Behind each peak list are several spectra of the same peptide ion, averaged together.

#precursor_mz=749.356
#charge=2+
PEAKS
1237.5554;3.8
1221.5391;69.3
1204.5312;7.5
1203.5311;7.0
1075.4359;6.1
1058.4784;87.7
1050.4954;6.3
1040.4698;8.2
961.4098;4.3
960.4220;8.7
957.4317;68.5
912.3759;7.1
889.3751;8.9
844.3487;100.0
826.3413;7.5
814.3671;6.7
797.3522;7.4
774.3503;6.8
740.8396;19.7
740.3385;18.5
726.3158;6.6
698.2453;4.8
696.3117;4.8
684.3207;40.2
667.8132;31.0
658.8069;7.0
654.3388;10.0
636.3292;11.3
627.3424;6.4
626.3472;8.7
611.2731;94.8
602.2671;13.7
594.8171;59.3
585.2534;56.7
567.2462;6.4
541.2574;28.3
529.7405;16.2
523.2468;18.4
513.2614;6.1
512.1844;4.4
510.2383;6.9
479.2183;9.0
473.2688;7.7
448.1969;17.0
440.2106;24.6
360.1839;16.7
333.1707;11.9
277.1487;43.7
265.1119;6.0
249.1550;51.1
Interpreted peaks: a2+ at 249.1550, int. YT at 265.1119, b2+ at 277.1487, y3+ at 333.1707, b3+ at 440.2106, y4+ at 448.1969, y8++ at 479.2183, int. LC(cam)VH at 510.2383, int. C(cam)VHD at 512.1844, a4+ at 513.2614, b4-H2O+ at 523.2468, y9++ at 529.7405, b4+ at 541.2574, y5-H2O+ at 567.2462, y5+ at 585.2534, y10-H2O++ at 602.2671, y10++ at 611.2731, a5+ at 626.3472, a5+ iso1 at 627.3424, b5-H2O+ at 636.3292, b5+ at 654.3388, y11-H2O++ at 658.8069, y11++ at 667.8132, y6+ at 684.3207, precursor-H2O++ at 740.3385, precursor-H2O++ iso1 at 740.8396, b6+ at 814.3671, y7-H2O+ at 826.3413, y7+ at 844.3487, y8+ at 957.4317, y9-H2O+ at 1040.4698, b8+ at 1050.4954, y9+ at 1058.4784, y10-H2O+ at 1203.5311, y10-H2O+ iso1 at 1204.5312, y10+ at 1221.5391
Peptide matches: {"YLYTLC(cam)VHDADK": 0.99}
Chemical formula: C67H100N16O21S; Theoretical neutral mass: 1496.6970 Da

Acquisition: The biological source of the sample is Zea mays. Fragmentation used: CID.